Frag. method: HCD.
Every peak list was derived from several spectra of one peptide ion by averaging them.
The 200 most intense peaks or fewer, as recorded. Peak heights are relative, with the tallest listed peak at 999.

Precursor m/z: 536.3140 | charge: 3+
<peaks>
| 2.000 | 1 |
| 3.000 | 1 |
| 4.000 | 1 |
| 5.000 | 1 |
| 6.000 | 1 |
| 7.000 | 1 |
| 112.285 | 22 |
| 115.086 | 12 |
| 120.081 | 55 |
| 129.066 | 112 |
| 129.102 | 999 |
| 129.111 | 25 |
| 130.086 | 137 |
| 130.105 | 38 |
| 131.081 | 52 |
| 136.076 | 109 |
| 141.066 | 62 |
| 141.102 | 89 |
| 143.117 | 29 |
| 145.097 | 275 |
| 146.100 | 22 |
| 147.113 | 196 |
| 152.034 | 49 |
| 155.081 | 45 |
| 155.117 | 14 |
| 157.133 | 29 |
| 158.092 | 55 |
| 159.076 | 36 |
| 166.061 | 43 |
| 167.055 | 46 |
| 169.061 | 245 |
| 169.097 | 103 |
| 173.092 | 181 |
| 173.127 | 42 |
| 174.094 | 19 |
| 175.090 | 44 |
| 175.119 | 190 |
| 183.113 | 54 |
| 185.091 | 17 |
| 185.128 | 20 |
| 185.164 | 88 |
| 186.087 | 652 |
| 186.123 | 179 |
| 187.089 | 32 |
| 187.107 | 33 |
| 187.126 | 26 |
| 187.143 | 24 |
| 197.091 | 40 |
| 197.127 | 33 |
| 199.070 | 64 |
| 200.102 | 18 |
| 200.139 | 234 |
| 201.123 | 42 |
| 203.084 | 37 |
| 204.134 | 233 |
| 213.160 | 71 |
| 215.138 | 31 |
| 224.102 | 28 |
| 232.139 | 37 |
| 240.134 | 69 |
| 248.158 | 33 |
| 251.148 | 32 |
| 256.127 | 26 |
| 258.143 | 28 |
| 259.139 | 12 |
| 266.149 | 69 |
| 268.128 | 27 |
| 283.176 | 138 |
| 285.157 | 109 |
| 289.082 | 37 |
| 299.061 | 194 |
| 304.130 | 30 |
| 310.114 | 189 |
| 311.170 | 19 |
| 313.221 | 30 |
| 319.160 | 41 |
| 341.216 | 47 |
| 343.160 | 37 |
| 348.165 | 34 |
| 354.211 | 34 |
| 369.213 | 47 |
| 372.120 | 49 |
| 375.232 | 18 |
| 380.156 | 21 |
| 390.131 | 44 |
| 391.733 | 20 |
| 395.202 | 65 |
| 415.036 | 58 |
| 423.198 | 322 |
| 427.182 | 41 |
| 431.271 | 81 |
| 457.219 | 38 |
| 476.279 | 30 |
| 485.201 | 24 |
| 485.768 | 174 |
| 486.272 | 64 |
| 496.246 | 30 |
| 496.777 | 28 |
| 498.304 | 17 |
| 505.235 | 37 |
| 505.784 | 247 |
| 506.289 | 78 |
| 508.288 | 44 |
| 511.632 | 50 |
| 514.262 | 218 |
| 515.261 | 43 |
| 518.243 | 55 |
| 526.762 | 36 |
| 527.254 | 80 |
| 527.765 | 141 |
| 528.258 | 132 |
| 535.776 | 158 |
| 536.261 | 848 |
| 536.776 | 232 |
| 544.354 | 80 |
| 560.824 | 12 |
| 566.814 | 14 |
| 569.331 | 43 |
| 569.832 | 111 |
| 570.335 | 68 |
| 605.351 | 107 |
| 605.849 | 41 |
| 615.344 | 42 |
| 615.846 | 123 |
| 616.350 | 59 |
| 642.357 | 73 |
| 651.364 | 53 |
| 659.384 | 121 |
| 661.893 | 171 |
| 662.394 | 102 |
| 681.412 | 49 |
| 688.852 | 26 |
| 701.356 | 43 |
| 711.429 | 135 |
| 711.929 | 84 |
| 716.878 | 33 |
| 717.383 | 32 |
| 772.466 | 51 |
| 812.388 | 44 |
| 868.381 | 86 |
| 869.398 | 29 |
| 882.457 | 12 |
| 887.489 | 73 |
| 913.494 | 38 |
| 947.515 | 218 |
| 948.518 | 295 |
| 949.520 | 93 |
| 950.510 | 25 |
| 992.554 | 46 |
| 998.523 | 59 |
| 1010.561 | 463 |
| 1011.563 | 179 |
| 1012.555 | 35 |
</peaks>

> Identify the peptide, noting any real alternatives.
GQVLAKPGTIKP[Dioxidation]HTK
Probability: 99%

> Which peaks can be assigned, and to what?
147.113 -> y1+, 248.158 -> y2+, 514.262 -> y4+, 642.357 -> y5+, 1010.561 -> y9+, 505.784 -> y9++, 569.832 -> y10++, 605.351 -> y11++, 661.893 -> y12++, 711.429 -> y13++, 186.087 -> b2+, 285.157 -> b3+, 129.102 -> y1-H2O+, 130.086 -> y1-NH3+, 496.246 -> y4-H2O+, 992.554 -> y9-H2O+, 496.777 -> y9-H2O++, 560.824 -> y10-H2O++, 169.061 -> b2-NH3+, 268.128 -> b3-NH3+, 158.092 -> a2+, 256.127 -> PGT internal, 283.176 -> KPG internal, 313.221 -> LAK internal, 341.216 -> QVL internal, 354.211 -> AKPG internal, 369.213 -> PGTI internal, 395.202 -> KP[Dioxidation]H internal, 508.288 -> IKP[Dioxidation]H internal, 130.105 -> y1-H2O+ M+1, 187.089 -> b2+ M+1, 506.289 -> y9++ M+1, 515.261 -> y4+ M+1, 570.335 -> y10++ M+1, 605.849 -> y11++ M+1, 662.394 -> y12++ M+1, 711.929 -> y13++ M+1, 1011.563 -> y9+ M+1, 1012.555 -> y9+ M+2

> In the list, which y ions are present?
y1, y2, y4, y5, y9, y10, y11, y12 and y13.

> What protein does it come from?
Elongation factor Tu 2 (tufB, P0CE48), residues 290 to 304; number of other genes with the same peptide: 1.